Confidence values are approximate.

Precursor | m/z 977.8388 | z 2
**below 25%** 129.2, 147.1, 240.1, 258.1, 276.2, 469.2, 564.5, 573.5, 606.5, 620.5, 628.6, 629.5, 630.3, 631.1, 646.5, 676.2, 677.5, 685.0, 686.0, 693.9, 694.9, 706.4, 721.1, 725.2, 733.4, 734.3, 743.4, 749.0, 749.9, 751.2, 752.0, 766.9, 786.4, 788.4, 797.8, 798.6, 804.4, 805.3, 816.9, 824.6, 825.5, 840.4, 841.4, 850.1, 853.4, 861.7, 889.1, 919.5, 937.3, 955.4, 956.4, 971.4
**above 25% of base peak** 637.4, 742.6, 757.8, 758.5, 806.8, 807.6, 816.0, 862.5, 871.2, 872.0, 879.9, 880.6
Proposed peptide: EDGS[Phospho]DRES[Phospho]DREQDEK
Reliability: 0.99
Could also be: none
Molecular formula: C67H109N23O41P2
Monoisotopic mass: 1953.6627 Da
Intensity explained: 16%
From protein: Translocation protein SEC63 homolog (Sec63, Q8VHE0)
Protein's organism: Mus musculus
Precursor neutral mass: 1953.663 Da
Order taken from the database: E1-S4, D5-S8, R10-D13
Peaks accounted for: y1-H2O+ = 129.2, y1+ = 147.1, y2-H2O+ = 258.1, y2+ = 276.2, b4+ = 469.2, y10-H3PO4++ = 637.4, y6-H2O+ = 786.4, y6+ = 804.4, y6+ iso1 = 805.3, y13-H3PO4++ = 806.8, b13++ = 840.4, y7+ = 919.5

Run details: The origin of the sample is Mus musculus. Mass spectrometer: Orbitrap Fusion Lumos. MS2 resolution: low (0.5 m/z tolerance).